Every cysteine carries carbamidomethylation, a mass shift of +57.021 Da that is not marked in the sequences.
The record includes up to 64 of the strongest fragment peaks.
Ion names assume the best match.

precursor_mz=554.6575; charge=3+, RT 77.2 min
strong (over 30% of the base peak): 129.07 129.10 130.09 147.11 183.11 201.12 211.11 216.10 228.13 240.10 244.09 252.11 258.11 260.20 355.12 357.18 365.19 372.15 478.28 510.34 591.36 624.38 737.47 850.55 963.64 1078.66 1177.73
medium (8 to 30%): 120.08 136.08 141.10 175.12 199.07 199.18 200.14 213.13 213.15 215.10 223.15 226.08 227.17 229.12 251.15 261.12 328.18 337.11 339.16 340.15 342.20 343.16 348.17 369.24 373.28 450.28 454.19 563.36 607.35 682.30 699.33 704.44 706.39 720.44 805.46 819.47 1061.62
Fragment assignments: 147.11 = y1, 260.20 = y2, 373.28 = y3, 510.34 = y4, 624.38 = y5, 737.47 = y6, 369.24 = y6^2+, 850.55 = y7, 963.64 = y8, 1078.66 = y9, 1177.73 = y10, 228.13 = b2, 357.18 = b3, 699.33 = b6, 129.10 = y1-18, 130.09 = y1-17, 607.35 = y5-17, 720.44 = y6-17, 211.11 = b2-17, 339.16 = b3-18, 340.15 = b3-17, 682.30 = b6-17, 200.14 = a2, 199.18 = int(LL-28), 201.12 = int(DL-28), 215.10 = int(VD), 216.10 = int(NE-28), 223.15 = int(HI-28), 226.08 = int(NE-18), 227.17 = int(LL), 229.12 = int(DL), 240.10 = int(EQ-18), 244.09 = int(NE), 251.15 = int(HI), 252.11 = int(NH), 258.11 = int(EQ), 342.20 = int(DLL), 343.16 = int(QVD), 365.19 = int(INH), 372.15 = int(NEQ), 478.28 = int(LINH)
Peptide: INEQVDLLINHILK (99%)
Chemical formula: C75H128N20O22 | Mass error: -0.3 ppm | Share of listed intensity explained: 73% | Bonds covered: 12 of 13 | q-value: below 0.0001 | Measured neutral mass: 1660.951 Da

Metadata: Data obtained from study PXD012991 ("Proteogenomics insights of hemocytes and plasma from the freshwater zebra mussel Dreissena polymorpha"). Sample organism: Dreissena polymorpha. The proteins had been digested by trypsin. The data come from Q Exactive.